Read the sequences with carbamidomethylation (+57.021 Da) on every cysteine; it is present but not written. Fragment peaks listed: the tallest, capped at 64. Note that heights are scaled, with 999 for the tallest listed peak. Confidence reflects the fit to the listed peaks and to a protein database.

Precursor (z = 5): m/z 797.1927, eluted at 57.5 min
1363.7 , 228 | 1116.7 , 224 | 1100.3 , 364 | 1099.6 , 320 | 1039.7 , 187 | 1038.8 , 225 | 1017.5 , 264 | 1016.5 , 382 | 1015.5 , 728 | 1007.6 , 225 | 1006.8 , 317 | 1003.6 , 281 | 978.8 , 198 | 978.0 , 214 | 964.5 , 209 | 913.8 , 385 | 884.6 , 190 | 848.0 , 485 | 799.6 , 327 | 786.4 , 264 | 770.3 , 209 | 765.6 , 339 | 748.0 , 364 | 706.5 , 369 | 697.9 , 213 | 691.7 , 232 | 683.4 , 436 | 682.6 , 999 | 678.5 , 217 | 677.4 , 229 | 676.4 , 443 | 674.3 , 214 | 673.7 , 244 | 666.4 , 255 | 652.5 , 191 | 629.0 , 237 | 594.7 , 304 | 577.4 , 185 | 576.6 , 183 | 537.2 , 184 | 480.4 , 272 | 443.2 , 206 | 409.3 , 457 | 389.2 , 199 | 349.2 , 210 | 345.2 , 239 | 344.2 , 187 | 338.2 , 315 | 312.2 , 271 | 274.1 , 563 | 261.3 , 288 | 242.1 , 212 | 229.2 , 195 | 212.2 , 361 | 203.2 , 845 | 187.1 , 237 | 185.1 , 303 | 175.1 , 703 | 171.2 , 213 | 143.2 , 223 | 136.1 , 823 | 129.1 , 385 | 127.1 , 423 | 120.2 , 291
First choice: AMAVIDPVKLVIENYQGEGEMVTMPNHPNKPEMGSR
Estimated probability: 90%
Modified residues: none
Precursor error: +0.4 ppm
Explained intensity: 40%
Backbone bonds with an ion: 10 of 35
Protein match: Glutamine--tRNA ligase (glnS, Q8X9H8)
Residues: 343-378
Taxon: Escherichia coli
Precursor neutral mass: 3980.927 Da
Stretches of unproven order: A1-M2, I5-Q16, G17-E18, G19-M21, V22-M24, P25-H27, P28-K30, P31-S35
Labelled peaks: y1 at 175.1, y6 at 676.4, y9 at 1015.5, y12 at 1363.7, y12(2+) at 682.6, y15(2+) at 848.0, y18(2+) at 1006.8, y20(2+) at 1099.6, b2 at 203.2, b3 at 274.1, b4(2+) at 187.1, y7-H2O at 786.4, b2-H2O at 185.1, a4 at 345.2, immonium Y at 136.1, y6 iso1 at 677.4, y9 iso1 at 1016.5

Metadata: Taxon: Escherichia coli. Recorded for this sample: material: cell pellet; medium: Mueller-Hinton II broth; time: overnight culture. Proteolysis: trypsin. Data were collected with HCD fragmentation on Orbitrap Fusion Lumos. Fragment tolerance: 0.5 m/z.